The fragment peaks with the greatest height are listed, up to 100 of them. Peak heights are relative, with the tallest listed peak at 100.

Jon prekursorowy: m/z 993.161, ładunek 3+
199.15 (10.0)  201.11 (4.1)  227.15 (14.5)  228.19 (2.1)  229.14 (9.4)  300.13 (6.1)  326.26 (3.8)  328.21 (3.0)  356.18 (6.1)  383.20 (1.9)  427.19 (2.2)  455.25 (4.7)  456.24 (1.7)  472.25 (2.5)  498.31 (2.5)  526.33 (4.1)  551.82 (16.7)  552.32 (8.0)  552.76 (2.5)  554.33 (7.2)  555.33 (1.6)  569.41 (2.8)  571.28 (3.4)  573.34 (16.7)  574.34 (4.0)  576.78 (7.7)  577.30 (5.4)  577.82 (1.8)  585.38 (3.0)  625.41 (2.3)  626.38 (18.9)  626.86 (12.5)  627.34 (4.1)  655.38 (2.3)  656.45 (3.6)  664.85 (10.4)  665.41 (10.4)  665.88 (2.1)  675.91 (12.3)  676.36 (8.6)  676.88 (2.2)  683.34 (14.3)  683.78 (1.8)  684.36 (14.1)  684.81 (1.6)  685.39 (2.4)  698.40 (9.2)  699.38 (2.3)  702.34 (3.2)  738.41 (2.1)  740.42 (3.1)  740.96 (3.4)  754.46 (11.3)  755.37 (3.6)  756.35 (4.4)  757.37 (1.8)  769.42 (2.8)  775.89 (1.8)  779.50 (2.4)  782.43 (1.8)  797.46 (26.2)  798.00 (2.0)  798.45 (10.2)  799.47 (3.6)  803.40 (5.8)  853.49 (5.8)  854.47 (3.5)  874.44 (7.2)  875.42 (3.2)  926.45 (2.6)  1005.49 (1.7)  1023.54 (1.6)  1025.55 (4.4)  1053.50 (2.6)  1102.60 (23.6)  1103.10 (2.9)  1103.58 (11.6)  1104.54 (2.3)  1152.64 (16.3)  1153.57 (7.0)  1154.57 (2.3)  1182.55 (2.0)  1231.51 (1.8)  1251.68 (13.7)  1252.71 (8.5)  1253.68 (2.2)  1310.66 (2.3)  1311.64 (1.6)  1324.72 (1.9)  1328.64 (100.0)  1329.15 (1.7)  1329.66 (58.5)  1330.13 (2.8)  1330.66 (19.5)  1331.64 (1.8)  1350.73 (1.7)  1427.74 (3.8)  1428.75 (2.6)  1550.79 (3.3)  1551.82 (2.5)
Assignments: 199.15: a2, 227.15: b2, 326.26: b3, 498.31: b5, 551.82: y10^2, 569.41: b6, 573.34: y5, 574.34: y5 isotope, 626.38: b12^2, 664.85: y12^2, 675.91: b13^2, 698.40: b7, 699.38: b7 isotope, 702.34: y6, 740.42: b14^2, 779.50: b8-H2O, 797.46: b8, 803.40: y7, 874.44: y8, 875.42: y8 isotope, 1023.54: b10, 1102.60: y10, 1152.64: b11, 1153.57: b11 isotope, 1251.68: b12, 1252.71: b12 isotope, 1310.66: y12-H2O, 1311.64: y12-H2O isotope, 1328.64: y12, 1350.73: b13, 1427.74: y13, 1428.75: y13 isotope, 1550.79: b15, 1551.82: b15 isotope
Rank 1: IIVGDAEVPEEVVEAVPEPMATEPAEEK
Probability: 0.99
Other possibilities: none found
Molecular formula: C130H209N29O48S
Monoisotopic mass: 2976.4526 Da
Bond coverage: 18 of 27
Species: Nitrosopumilus maritimus
Measured neutral mass: 2976.461 Da
Order not shown by the fragments: G4-D5, P9-E10, P17-E18, P19-M20, P24-K28

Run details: The material is from Nitrosopumilus maritimus SCM1. The sample: strain: SCM1; material: whole cells; medium: trace metal clean medium with 1 mM ammonia. Digest: trypsin. Measured on Orbitrap Fusion. Low-resolution MS/MS; allow 0.5 m/z on fragment masses.